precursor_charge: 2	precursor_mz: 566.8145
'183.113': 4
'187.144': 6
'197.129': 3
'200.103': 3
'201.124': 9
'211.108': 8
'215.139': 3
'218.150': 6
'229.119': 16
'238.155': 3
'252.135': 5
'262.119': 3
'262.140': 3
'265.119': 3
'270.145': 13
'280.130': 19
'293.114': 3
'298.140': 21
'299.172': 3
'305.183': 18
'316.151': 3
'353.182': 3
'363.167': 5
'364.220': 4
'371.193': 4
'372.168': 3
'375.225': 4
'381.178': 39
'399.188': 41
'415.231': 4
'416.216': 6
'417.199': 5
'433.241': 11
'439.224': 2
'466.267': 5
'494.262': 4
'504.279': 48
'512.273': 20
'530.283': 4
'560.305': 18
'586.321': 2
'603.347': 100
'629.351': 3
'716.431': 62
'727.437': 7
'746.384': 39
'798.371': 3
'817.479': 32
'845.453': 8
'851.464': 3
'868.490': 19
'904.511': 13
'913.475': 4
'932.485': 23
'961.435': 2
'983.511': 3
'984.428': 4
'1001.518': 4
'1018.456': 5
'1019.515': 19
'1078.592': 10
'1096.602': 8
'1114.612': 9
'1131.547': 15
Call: (+27.99)-ISSTIVAQSAK
ID confidence: leaning, 80%
Other contenders: IS(+27.99)STIVAQSAK, doubtful, 5%
Same sequence; the site is what is uncertain.
Precursor neutral mass: 1131.614 Da
Fragment ions (top candidate):
* 603.347 = y6
* 716.431 = y7
* 504.279 = y5
* 399.188 = b4-H2O
* 817.479 = y8
* 298.140 = b3-H2O
* 512.273 = b5-H2O
* 305.183 = y3
* 229.119 = b2
* 904.511 = y9
* 433.241 = y4
* 201.124 = a2
* 211.108 = b2-H2O
* 416.216 = y4-NH3
* 187.144 = internal TI-CO
* 218.150 = y2
* 417.199 = b4
* 530.283 = b5
* 415.231 = y4-H2O
* 215.139 = internal TI
* 316.151 = b3
* 197.129 = internal TI-H2O
* 299.172 = internal VAQ
* 200.103 = internal AQ
* 629.351 = b6
* 586.321 = y6-NH3

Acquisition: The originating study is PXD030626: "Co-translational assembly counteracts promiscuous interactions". Sample origin: Saccharomyces cerevisiae. Sample details: material: affinity pull-down eluate. Enzyme: trypsin. Mass spectrometer: Orbitrap Fusion Lumos. Note that fragments of known charge are reported as if singly charged.